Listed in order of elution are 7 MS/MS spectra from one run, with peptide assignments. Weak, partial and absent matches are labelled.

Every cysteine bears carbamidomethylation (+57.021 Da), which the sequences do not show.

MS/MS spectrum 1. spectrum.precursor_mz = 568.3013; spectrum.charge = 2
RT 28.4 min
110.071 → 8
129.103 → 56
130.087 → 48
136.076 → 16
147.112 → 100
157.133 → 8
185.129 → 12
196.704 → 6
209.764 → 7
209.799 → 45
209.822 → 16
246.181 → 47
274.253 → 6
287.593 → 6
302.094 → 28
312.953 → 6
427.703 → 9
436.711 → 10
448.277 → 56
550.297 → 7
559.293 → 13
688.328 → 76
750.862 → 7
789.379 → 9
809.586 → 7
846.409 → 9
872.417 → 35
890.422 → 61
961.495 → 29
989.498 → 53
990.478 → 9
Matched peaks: 147.112 (y(1) +K); 246.181 (y(2) +V); 448.277 (y(4) +TT); 688.328 (b(6)); 789.379 (b(7) +T); 890.422 (b(8) +T); 989.498 (b(9) +V); 129.103 (y(1)-H2O); 130.087 (y(1)-NH3); 872.417 (b(8)-H2O); 436.711 (b(8)-H2O²⁺); 961.495 (a(9)); 559.293 (parent-H2O²⁺)
Assignment: SRSEIDTTVK
Chance of being right: 90%

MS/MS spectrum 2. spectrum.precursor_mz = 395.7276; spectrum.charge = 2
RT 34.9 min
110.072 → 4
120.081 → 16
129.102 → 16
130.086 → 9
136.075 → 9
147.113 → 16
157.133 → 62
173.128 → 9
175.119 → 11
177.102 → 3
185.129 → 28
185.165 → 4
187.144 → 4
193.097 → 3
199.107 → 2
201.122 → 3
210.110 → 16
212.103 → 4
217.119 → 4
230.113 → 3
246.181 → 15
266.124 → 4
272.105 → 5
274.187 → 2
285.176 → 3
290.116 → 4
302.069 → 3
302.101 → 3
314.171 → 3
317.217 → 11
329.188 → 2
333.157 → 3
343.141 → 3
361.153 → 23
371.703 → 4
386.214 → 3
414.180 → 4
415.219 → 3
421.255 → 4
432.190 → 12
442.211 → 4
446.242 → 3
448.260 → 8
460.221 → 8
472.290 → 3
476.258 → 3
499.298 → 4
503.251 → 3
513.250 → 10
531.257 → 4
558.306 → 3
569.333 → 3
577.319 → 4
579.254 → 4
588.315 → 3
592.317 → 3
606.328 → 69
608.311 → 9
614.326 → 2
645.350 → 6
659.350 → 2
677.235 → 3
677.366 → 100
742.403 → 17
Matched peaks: 147.113 (y(1) +K); 246.181 (y(2) +V); 317.217 (y(3) +A); 448.260 (y(4) +M); 606.328 (y(6) +GT); 677.366 (y(7) +A); 185.129 (b(2) +IA); 129.102 (y(1)-H2O); 130.086 (y(1)-NH3); 588.315 (y(6)-H2O); 659.350 (y(7)-H2O); 157.133 (a(2)); 212.103 (internal AGT-H2O); 230.113 (internal AGT); 272.105 (internal GTM-H2O); 290.116 (internal GTM); 361.153 (internal AGTM)
Assignment: IAGTMAVK
Chance of being right: 99%

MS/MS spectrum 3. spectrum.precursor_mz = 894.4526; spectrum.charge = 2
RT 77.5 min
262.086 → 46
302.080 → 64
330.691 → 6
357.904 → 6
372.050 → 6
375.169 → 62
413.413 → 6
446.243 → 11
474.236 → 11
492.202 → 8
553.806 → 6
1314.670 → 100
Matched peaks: 1314.670 (y(12)); 262.086 (b(2) +M(ox)N); 375.169 (b(3) +L); 474.236 (b(4) +V); 446.243 (a(4))
Assignment: M(ox)NLVPTVIEQSAQGER
Chance of being right: 60%

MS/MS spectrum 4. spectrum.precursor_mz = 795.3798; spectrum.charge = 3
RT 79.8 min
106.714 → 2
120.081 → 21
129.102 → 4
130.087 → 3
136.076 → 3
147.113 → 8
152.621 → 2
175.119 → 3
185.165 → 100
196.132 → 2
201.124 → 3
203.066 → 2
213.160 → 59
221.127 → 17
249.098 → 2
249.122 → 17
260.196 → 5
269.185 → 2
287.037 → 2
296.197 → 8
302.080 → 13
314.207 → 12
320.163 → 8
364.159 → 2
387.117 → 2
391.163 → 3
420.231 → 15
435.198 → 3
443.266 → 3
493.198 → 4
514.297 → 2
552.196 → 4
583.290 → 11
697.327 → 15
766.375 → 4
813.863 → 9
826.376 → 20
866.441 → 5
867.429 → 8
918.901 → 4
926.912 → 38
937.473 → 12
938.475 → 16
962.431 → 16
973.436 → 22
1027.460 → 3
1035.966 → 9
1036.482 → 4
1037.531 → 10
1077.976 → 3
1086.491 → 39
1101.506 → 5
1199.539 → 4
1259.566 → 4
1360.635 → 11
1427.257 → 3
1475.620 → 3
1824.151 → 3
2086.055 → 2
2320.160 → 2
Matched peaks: 147.113 (y(1) +K); 260.196 (y(2) +L); 420.231 (y(3) +C); 583.290 (y(4) +Y); 697.327 (y(5) +N); 826.376 (y(6) +E); 973.436 (y(7) +F); 1101.506 (y(8) +Q); 1259.566 (y(10) +SA); 1360.635 (y(11) +T); 813.863 (y(13)²⁺ +HE); 926.912 (y(15)²⁺ +PE); 962.431 (y(16)²⁺ +A); 1035.966 (y(17)²⁺ +F); 1086.491 (y(18)²⁺ +T); 213.160 (b(2) +LV); 314.207 (b(3) +T); 129.102 (y(1)-H2O); 130.087 (y(1)-NH3); 1027.460 (y(17)-NH3²⁺); 1077.976 (y(18)-NH3²⁺); 296.197 (b(3)-H2O); 443.266 (b(4)-H2O); 514.297 (b(5)-H2O); 185.165 (a(2)); 201.124 (internal VT); 221.127 (internal TF-CO); 249.122 (internal TF); 320.163 (internal TFA); 364.159 (internal PEH); 391.163 (internal FEN); 435.198 (internal APEH); 120.081 (imm F); 136.076 (imm Y)
Assignment: LVTFAPEHETSAQFENYCLK
Chance of being right: 99%

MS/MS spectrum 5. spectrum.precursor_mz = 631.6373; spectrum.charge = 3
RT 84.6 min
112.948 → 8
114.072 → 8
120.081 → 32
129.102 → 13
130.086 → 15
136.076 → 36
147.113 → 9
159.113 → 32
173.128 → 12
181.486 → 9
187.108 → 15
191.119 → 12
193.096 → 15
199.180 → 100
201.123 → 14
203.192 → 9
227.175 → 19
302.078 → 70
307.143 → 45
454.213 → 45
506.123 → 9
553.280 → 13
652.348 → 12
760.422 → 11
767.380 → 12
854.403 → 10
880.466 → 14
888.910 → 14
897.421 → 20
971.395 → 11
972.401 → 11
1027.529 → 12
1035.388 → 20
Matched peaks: 147.113 (y(1) +K); 307.143 (y(2) +C); 454.213 (y(3) +F); 553.280 (y(4) +V); 652.348 (y(5) +V); 767.380 (y(6) +D); 880.466 (y(7) +L); 1027.529 (y(8) +F); 897.421 (y(15)²⁺); 187.108 (b(2) +VS); 129.102 (y(1)-H2O); 130.086 (y(1)-NH3); 888.910 (y(15)-NH3²⁺); 159.113 (a(2)); 120.081 (imm F)
Assignment: VSNQENGHFLDVVFCK
Chance of being right: 99%

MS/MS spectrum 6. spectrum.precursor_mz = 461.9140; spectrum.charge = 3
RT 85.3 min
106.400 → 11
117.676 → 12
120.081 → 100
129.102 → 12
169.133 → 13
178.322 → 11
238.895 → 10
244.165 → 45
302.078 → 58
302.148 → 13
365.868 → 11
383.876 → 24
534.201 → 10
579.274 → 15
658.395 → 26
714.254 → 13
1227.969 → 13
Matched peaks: 244.165 (y(2) +PK); 658.395 (y(6)); 579.274 (b(5)); 129.102 (y(1)-H2O); 302.148 (internal FPG); 120.081 (imm F)
Assignment: KTFDSFPGFLPK
Chance of being right: 90%

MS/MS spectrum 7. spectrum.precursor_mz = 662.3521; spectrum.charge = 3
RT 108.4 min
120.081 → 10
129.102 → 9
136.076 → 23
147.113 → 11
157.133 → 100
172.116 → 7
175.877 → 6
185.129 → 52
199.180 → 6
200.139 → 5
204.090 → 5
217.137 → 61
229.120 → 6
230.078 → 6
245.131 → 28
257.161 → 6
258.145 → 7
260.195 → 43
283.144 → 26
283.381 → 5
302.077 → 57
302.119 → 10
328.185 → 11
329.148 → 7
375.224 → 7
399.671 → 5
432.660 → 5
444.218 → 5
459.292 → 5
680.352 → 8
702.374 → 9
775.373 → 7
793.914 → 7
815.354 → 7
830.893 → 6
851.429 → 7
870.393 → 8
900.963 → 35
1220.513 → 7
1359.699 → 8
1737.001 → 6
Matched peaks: 147.113 (y(1) +K); 260.195 (y(2) +I); 375.224 (y(3) +D); 1359.699 (y(12)); 680.352 (y(12)²⁺); 793.914 (y(14)²⁺ +NI); 851.429 (y(15)²⁺ +D); 900.963 (y(16)²⁺ +V); 185.129 (b(2) +AI); 129.102 (y(1)-H2O); 157.133 (a(2)); 200.139 (internal KA); 229.120 (internal EV); 230.078 (internal DN); 257.161 (internal KAG); 258.145 (internal EK); 328.185 (internal IVD)
Assignment: AIVDNIEEEVEKAGIDIK
Chance of being right: 90%

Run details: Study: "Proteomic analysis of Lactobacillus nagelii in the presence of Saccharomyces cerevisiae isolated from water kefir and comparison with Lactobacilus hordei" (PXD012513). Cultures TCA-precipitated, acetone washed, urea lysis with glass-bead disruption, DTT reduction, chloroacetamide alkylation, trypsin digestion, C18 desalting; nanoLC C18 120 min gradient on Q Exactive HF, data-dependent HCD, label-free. Conditions of this sample: organism: Liquorilactobacillus hordei; strain: TMW 1.1822; material: whole culture cells; treatment: none (single culture); time: 10 hour; medium: water kefir medium. The peptides come from proteins digested with trypsin. Spectra from Q Exactive HF, fragmentation method HCD.